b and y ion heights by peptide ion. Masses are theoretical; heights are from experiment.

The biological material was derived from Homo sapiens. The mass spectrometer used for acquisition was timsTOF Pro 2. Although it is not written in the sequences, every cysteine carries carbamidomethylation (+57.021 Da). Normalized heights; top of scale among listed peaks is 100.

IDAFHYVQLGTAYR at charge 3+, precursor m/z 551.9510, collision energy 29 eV
510.267	61	y4
567.289	54	y5
584.283	66	b5
604.315	100	y10++
677.849	88	y11++
680.373	48	y6
808.431	56	y7
846.414	54	b7
907.500	62	y8
974.473	52	b8
1144.579	41	b10

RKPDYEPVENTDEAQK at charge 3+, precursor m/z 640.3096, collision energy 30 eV
443.725	66	b7++
493.259	69	b8++
557.780	85	b9++
565.770	100	y10++
590.278	29	y5
789.389	12	b6
805.369	61	y7
934.411	68	y8
1130.532	47	y10

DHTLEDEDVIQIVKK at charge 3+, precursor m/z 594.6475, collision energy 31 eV
275.208	34	y2
308.213	52	y5++
354.141	52	b3
364.755	53	y6++
414.289	67	y7++
478.186	62	b8++
487.360	31	y4
584.262	56	b10++
593.838	33	y10++
596.267	59	b5
615.419	64	y5
648.291	34	b11++
658.359	93	y11++
711.294	69	b6
714.901	59	y12++
728.503	39	y6
765.425	100	y13++
827.571	34	y7
840.337	20	b7
942.598	44	y8
955.364	83	b8
1054.432	16	b9
1167.516	38	b10
1186.668	23	y10
1507.728	23	b13

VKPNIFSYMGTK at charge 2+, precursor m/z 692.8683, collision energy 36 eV
305.182	67	y3
436.222	44	y4
552.350	40	b5
686.318	32	y6
833.386	100	y7
946.470	54	y8
1060.513	32	y9
1080.555	23	b9
1157.566	40	y10

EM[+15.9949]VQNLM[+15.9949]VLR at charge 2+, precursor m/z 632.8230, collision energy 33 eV
277.085	100	b2
288.203	81	y2
534.307	97	y4
647.391	44	y5
731.339	31	b6
761.434	90	y6
889.492	60	y7
988.561	52	y8
1135.596	38	y9

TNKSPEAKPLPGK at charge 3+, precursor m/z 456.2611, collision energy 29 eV
301.187	93	y3
320.213	100	y6++
468.779	83	y9++
839.499	61	y8
936.551	56	y9
1023.583	44	y10

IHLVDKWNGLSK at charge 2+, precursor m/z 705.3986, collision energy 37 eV
364.234	73	b3
463.303	76	b4
578.330	67	b5
947.495	61	y8
1046.563	31	y9
1159.647	100	y10

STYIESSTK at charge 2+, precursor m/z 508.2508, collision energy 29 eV
248.160	46	y2
352.150	70	b3
551.267	47	y5
664.351	37	y6
827.415	100	y7

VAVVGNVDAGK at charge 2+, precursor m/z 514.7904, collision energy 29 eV
390.198	74	y4
603.310	57	y6
660.331	6	y7
759.400	100	y8
858.468	77	y9
929.505	40	y10

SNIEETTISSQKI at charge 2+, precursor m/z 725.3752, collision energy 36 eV
260.197	44	y2
315.166	39	b3
475.287	35	y4
562.320	100	y5
573.251	88	b5
674.299	59	b6
675.404	38	y6
776.451	40	y7
877.499	34	y8
1006.542	26	y9
1135.584	93	y10
1248.668	48	y11

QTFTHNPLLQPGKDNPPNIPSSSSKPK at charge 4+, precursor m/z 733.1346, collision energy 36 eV
244.166	61	y2
365.169	55	b6++
409.224	99	y8++
465.766	47	y9++
526.780	86	b9++
590.809	46	b10++
619.841	61	y12++
633.357	92	y6
639.336	52	b11++
720.389	95	y7
729.331	18	b6
734.376	50	y14++
817.441	100	y8
826.384	36	b7
846.429	55	b15++
875.460	49	y17++
894.955	48	b16++
939.468	46	b8
1000.503	34	b18++
1044.568	28	y10
1052.552	41	b9
1057.045	68	b19++
1141.621	34	y11
1180.611	27	b10
1238.674	19	y12

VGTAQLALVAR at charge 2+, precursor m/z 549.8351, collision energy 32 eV
329.182	64	b4
345.224	74	y3
458.309	46	y4
529.346	100	y5
570.325	50	b6
641.362	24	b7
642.430	73	y6
754.446	52	b8
770.488	94	y7
841.525	44	y8
853.514	21	b9
924.551	36	b10
942.573	20	y9
999.595	10	y10

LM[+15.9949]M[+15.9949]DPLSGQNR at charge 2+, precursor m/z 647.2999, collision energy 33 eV
289.162	8	y2
417.220	32	y3
474.242	76	y4
523.189	61	b4
561.274	74	y5
620.242	55	b5
674.358	15	y6
733.326	54	b6
771.411	100	y7
820.358	29	b7
886.438	32	y8
1033.473	41	y9

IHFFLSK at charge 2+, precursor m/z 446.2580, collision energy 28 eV
251.150	64	b2
347.229	37	y3
398.219	40	b3
494.297	31	y4
545.287	89	b4
641.366	100	y5
778.425	9	y6